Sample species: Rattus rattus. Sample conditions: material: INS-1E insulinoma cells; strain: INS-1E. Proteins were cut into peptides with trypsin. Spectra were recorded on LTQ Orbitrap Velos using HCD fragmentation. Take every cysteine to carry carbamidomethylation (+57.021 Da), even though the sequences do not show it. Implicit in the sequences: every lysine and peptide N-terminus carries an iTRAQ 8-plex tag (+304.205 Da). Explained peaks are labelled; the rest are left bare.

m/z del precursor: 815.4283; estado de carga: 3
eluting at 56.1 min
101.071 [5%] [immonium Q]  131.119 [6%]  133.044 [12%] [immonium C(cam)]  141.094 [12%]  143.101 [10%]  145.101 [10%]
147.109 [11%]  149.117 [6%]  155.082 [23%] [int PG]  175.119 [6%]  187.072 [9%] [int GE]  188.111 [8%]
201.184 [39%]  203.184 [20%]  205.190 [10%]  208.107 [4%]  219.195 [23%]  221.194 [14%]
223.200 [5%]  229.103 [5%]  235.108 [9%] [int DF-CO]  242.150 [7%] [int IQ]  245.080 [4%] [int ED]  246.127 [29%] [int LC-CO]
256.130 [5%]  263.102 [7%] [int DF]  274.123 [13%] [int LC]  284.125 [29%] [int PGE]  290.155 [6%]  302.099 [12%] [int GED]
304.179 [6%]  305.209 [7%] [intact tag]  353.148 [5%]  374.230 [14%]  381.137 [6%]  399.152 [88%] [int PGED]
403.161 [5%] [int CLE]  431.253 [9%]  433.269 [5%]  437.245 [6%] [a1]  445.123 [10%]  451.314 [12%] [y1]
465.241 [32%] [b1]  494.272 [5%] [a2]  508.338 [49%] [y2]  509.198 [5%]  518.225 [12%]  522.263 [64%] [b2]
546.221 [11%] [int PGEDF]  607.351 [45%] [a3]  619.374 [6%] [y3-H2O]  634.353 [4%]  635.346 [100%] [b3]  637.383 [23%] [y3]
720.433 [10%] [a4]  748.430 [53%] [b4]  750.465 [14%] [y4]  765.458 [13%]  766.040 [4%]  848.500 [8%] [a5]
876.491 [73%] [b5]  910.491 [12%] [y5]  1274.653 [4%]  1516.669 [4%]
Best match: CGIIQPGEDFLCLEGK
Match confidence: 99%
PTMs: only the fixed ones
Calculated monoisotopic mass: 2443.2701 Da
Precursor mass error: -2.9 ppm
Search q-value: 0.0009
From protein: Plasma membrane calcium-transporting ATPase 3 (Atp2b3, Q64568)
Residues whose order the peaks leave open: P6-L11